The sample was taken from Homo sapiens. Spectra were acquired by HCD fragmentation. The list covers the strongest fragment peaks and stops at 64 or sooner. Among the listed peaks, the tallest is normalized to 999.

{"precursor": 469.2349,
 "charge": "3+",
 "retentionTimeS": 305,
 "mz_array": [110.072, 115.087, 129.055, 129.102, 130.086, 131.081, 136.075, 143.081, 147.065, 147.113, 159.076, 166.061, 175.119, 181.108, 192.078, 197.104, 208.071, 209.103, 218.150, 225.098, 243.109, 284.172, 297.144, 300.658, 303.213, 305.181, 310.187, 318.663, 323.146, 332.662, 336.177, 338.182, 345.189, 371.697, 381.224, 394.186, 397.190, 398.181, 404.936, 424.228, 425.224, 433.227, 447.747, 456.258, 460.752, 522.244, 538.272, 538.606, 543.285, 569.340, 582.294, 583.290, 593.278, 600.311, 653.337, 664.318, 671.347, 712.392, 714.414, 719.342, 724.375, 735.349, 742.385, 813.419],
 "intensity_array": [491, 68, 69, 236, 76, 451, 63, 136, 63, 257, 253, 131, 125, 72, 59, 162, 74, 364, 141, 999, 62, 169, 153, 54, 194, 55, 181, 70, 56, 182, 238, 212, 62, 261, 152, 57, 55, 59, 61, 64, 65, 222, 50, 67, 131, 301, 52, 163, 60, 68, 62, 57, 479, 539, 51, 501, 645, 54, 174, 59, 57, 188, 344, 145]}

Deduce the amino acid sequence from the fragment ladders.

For the precursor at m/z 469.2349 in charge state 3+, the neutral mass is 1404.683 Da.

y series (read from the C-terminus; start 19.018, water plus a proton):
y1 147.113: +128.095 = K
y2 218.150: +71.037 = A
y3 305.181: +87.031 = S
y5 543.285: +238.104 = a gap that may be H + T (this step gives no order)
y6 600.311: +57.026 = G
y7 671.347: +71.036 = A
y8 742.385: +71.038 = A
y9 813.419: +71.034 = A
The gap from the last y ion to the whole peptide (MH+) is 592.27, which corresponds to an unresolved gap

In the b series, reading runs from the N-terminus and begins at a proton (1.007):
b2 209.103: +208.096 = a gap that may be A + H (this step gives no order)
b3 323.146: +114.043 = N
b4 394.186: +71.040 = A
b(n) 522.244: +128.058 = a gap that may be Q, or A + G (this step gives no order)
b(n) 593.278: +71.034 = A
b(n) 664.318: +71.040 = A
b(n) 735.349: +71.031 = A

Result: [gap 208.096]NA[gap 128.058]AAAAG[gap 238.104]SAK, incomplete where a mass is shown.

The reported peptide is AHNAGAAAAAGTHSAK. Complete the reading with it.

208.096 Da is AH, whose residues add up to 208.096.
128.058 Da is GA, whose residues add up to 128.059.
238.104 Da is TH, whose residues add up to 238.107.
Calculated mass 1404.686 Da; observed 1404.683 Da.

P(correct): 0.99
Explained peaks: 110.072 imm. H, 115.087 internal AA-CO, 129.102 y1-H2O, 130.086 y1-NH3, 131.081 internal GT-CO, 143.081 internal AA, 147.113 y1, 159.076 internal GT, 181.108 a2, 197.104 internal HS-CO, 209.103 b2, 218.150 y2, 225.098 internal HS, 243.109 internal NAG, 297.144 b7^2+, 300.658 y6^2+, 305.181 y3, 323.146 b3, 332.662 b8^2+, 336.177 y7^2+, 371.697 y8^2+, 394.186 b4, 424.228 y4-H2O, 522.244 b6, 543.285 y5, 582.294 y6-H2O, 583.290 y6-NH3, 593.278 b7, 600.311 y6, 653.337 y7-H2O, 664.318 b8, 671.347 y7, 724.375 y8-H2O, 735.349 b9, 742.385 y8, 813.419 y9